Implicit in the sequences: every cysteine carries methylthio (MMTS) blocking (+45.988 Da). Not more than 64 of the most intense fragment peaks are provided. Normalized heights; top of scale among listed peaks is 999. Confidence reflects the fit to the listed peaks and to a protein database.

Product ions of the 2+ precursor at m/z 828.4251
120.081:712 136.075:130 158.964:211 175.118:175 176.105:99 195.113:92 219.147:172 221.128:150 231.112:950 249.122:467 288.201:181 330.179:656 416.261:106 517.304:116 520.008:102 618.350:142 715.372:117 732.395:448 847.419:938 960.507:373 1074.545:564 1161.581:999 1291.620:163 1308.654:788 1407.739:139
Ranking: {"FTVFSNLDNTTQLR": "99%"}
Modified residues: none; Intensity explained: 91%; Cleavages seen: 12 of 13; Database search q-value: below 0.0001; Source protein: Copper-transporting ATPase (CCC2, P38995); Precursor neutral mass: 1654.836 Da; Order taken from the database: F1-T2
Matched peaks:
Imm-F	120.08
y1+	175.12
a2+	221.13
b2-H2O+	231.11
b2+	249.12
y2+	288.20
b3-H2O+	330.18
y3+	416.26
y4+	517.30
y5+	618.35
y6-NH3+	715.37
y6+	732.40
y7+	847.42
y8+	960.51
y9+	1074.55
y10+	1161.58
y11-NH3+	1291.62
y11+	1308.65
y12+	1407.74

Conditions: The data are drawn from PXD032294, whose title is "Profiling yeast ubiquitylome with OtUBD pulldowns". The sample under study is from Saccharomyces cerevisiae. Sample details: material: whole cell lysate, affinity pulldown eluate; medium: YPD; time: mid-exponential phase. Protease for the digest: trypsin. The peptides were measured on Q Exactive.